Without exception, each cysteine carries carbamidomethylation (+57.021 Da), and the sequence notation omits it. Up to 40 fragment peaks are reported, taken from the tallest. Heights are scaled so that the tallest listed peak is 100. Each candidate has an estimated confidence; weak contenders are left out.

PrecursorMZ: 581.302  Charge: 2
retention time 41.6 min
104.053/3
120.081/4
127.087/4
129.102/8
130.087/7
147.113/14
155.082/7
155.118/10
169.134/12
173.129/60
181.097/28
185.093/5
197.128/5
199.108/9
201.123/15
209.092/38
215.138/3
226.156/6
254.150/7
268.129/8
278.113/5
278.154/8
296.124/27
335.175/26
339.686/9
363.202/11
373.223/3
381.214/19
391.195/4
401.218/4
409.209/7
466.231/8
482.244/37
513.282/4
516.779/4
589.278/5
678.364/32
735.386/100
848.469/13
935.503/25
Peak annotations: 104.053 -> imm M, 120.081 -> imm F, 127.087 -> internal-GP-28, 129.102 -> y1-18, 130.087 -> y1-17, 147.113 -> y1, 155.082 -> internal-GP, 169.134 -> internal-PV-28, 173.129 -> internal-SL-28, 185.093 -> internal-PS, 197.128 -> internal-PV, 199.108 -> a2, 201.123 -> internal-SL, 209.092 -> b2-18, 254.150 -> internal-GPV, 278.154 -> y2, 296.124 -> b3-18, 335.175 -> y3, 339.686 -> y6^2, 401.218 -> internal-GPVF, 409.209 -> b4-18, 466.231 -> b5-18, 482.244 -> y4, 516.779 -> y10^2, 678.364 -> y6, 735.386 -> y7, 848.469 -> y8, 935.503 -> y9
Putative peptide: EPSLGPVFGMK
Confidence in the match: firm, 99%
Competing matches: none
PTMs: none | Elemental formula: C53H84N12O15S | Monoisotopic mass: 1160.5900 Da | Explained intensity: 83%

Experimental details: The peptides result from digestion with trypsin. Spectra were acquired by HCD fragmentation; the instrument was Q Exactive HF.